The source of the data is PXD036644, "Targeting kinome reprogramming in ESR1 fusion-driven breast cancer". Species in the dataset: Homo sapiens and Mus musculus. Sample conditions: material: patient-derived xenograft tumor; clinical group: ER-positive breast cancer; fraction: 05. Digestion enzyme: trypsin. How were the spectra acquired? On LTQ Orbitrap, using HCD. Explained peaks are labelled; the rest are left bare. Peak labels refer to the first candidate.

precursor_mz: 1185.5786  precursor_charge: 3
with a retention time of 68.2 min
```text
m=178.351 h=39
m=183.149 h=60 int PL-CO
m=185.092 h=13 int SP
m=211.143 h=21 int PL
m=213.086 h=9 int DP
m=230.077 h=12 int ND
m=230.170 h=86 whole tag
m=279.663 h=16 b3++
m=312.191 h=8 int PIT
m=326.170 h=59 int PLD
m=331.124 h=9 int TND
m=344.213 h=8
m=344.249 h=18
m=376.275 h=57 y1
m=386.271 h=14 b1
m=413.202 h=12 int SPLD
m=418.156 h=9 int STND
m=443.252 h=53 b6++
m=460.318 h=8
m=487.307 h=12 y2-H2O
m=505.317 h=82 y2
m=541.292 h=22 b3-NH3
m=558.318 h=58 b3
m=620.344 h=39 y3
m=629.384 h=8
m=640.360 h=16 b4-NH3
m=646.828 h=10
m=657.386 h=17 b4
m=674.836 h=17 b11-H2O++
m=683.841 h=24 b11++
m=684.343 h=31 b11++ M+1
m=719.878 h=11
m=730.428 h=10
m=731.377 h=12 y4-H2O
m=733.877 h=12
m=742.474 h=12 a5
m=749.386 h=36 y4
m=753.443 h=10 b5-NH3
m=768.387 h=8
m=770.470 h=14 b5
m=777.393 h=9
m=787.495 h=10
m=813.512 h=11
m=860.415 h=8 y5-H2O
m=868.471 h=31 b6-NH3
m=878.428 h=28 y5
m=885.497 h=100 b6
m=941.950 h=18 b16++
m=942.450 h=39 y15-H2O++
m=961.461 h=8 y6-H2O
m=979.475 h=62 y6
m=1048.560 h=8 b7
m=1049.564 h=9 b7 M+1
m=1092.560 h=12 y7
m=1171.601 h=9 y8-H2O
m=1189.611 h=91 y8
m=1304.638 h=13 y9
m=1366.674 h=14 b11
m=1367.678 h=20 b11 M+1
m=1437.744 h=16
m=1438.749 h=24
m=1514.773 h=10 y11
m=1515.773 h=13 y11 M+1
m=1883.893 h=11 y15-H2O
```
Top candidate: (tmt)-RGDVIDYSSSGVSTNDASPLDPITEEDEK(tmt)
Match confidence: 0.99
Chemical formula: C144[13C]8H242N36[15N]2O59; Error: -4.9 ppm; Share of listed intensity explained: 87%; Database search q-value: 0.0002; Taxon: Homo sapiens